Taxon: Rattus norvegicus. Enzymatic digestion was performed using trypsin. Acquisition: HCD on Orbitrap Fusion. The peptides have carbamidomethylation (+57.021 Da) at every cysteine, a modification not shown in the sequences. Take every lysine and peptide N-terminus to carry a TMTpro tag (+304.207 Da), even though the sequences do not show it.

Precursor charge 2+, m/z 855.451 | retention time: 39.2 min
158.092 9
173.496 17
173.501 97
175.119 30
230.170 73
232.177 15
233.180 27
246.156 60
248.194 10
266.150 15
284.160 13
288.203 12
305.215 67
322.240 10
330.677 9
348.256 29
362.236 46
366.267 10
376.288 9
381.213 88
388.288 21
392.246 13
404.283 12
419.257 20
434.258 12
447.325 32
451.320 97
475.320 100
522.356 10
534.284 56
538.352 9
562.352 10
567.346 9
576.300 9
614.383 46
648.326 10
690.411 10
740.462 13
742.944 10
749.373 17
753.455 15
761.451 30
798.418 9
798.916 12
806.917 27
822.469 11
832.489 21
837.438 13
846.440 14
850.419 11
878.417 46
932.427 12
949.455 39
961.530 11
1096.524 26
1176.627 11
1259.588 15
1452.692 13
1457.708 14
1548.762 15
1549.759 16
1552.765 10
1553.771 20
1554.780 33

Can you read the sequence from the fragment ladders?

The neutral mass of the precursor (m/z 855.451, 2+) is 1708.887 Da.

The y series goes from the C-terminus, and its starting value is water plus a proton (19.018):
y1 451.320: +432.302 = K(+304.21)
y2 614.383: +163.063 = Y
y3 761.451: +147.068 = F
y4 832.489: +71.038 = A
y5 961.530: +129.041 = E
y7 1176.627: +215.097 = possibly N + T, or Q + S
Going from the last y ion to the whole peptide (MH+): 533.27 = possibly D + N, after taking off the terminal +304.21

b ions read from the N-terminal end; the starting point is a proton (1.007):
b1 419.257: +418.250 = N with the terminal +304.21
b2 534.284: +115.027 = D
b3 648.326: +114.042 = N
b4 749.373: +101.047 = T
b5 878.417: +129.044 = E
b6 949.455: +71.038 = A
b7 1096.524: +147.069 = F
b8 1259.588: +163.064 = Y
Delta mass, final b ion to full peptide (MH+ minus water): 432.30 = K(+304.21)

Answer: the peptide is NDNTEAFYK, with calculated mass 1708.892 Da.

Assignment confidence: 99%
What each peak is:
451.32	y1
614.38	y2
761.45	y3
832.49	y4
961.53	y5
1176.63	y7
419.26	b1
534.28	b2
648.33	b3
749.37	b4
878.42	b5
949.46	b6
1096.52	b7
1259.59	b8
932.43	b6-NH3
850.42	a5
846.44	precursor-H2O++
305.22	intact tag